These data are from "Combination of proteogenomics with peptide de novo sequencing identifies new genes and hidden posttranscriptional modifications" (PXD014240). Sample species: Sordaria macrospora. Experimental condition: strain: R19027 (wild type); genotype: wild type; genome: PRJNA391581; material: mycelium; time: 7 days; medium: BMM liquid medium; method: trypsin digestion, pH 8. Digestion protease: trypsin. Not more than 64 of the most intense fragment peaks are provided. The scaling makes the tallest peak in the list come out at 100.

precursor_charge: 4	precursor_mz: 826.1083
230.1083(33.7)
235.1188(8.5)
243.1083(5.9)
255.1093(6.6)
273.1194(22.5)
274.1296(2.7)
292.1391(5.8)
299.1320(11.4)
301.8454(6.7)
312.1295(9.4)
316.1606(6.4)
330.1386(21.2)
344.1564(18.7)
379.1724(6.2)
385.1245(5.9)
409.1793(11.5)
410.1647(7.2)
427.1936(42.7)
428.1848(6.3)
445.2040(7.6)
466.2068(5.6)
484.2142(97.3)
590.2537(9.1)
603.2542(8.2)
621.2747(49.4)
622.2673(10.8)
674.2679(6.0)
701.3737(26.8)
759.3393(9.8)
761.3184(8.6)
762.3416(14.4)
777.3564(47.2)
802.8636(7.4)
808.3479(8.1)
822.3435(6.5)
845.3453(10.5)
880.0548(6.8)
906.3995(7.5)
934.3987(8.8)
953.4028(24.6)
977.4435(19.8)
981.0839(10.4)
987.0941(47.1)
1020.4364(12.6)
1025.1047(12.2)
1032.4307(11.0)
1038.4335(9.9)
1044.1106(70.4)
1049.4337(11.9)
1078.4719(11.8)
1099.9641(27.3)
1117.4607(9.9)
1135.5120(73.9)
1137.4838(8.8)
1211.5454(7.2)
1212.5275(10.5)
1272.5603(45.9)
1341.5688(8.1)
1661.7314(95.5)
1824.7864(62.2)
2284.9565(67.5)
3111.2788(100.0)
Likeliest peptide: TAGNTGYNTHSTGNTYGSSGTHGTAEGVHGPHSS 0.99
Precursor error: -0.4 ppm; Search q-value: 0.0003; Protein's organism: Sordaria macrospora; Measured neutral mass: 3300.404 Da; Order not fixed by the main ion series: T1-N4, G6-T9, S11-T12, N14-T15, S19-T21, G27-V28, H32-S34
Peaks accounted for:
235.1188 → internal-PH
243.1083 → internal-AGN
255.1093 → internal-GNT-H2O
273.1194 → internal-GNT
292.1391 → internal-HGP
312.1295 → y3-H2O
316.1606 → a4
330.1386 → y3
344.1564 → b4
379.1724 → y12+++
409.1793 → y4-H2O
427.1936 → y4
428.1848 → b5-NH3
445.2040 → b5
466.2068 → y5-H2O
484.2142 → y5
603.2542 → b12++
621.2747 → y6
759.3393 → y16++
761.3184 → b8-H2O
762.3416 → y24+++
777.3564 → y8
802.8636 → y17++
906.3995 → y9
977.4435 → y10
1020.4364 → y21++
1078.4719 → y11
1135.5120 → y12
1211.5454 → y25++
1272.5603 → y13
1661.7314 → y18
1824.7864 → y19
2284.9565 → y24
3111.2788 → y32-H2O